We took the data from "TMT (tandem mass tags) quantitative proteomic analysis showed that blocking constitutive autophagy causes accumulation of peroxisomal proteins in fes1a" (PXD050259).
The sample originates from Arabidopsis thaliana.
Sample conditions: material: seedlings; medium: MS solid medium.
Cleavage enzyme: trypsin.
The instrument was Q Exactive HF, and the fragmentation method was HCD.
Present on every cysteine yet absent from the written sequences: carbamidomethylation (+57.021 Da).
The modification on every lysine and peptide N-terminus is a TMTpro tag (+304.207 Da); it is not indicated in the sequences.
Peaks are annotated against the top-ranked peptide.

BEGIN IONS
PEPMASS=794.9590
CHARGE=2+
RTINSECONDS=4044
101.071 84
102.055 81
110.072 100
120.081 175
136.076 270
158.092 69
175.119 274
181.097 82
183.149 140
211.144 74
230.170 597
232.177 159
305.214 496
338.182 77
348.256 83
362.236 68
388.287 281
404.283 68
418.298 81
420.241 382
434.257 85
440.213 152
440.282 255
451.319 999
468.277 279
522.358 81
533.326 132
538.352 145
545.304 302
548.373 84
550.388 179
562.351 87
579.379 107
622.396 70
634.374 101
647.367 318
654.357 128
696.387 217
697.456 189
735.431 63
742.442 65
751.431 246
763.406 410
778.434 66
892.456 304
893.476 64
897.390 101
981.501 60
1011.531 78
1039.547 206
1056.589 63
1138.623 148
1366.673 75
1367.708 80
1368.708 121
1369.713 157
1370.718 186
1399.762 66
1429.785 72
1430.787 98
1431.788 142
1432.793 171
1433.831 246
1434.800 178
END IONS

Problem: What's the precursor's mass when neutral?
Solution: That works out to 1587.903 Da: (m/z − 1.00728) × 2.

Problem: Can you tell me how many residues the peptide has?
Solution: 8 amino acid residues.

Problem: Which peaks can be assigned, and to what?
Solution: 451.319 y1; 550.388 y2; 697.456 y3; 1056.589 y6; 420.241 b1; 533.326 b2; 634.374 b3; 892.456 b5; 102.055 imm. E; 120.081 imm. F; 305.214 cleaved tag

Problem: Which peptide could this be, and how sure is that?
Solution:
1. DLTEEFVK | 99%

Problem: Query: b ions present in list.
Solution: b1, b2, b3 and b5.

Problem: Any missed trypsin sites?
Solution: Missed sites: 0.

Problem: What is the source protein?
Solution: Argininosuccinate synthase, chloroplastic (At4g24830, Q9SZX3), residues 157 to 164 (not unique: other genes encoding it, 1).

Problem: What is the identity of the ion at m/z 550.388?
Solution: m/z 550.388 is due to y2, that is, the last 2 residues (VK), charge 1+.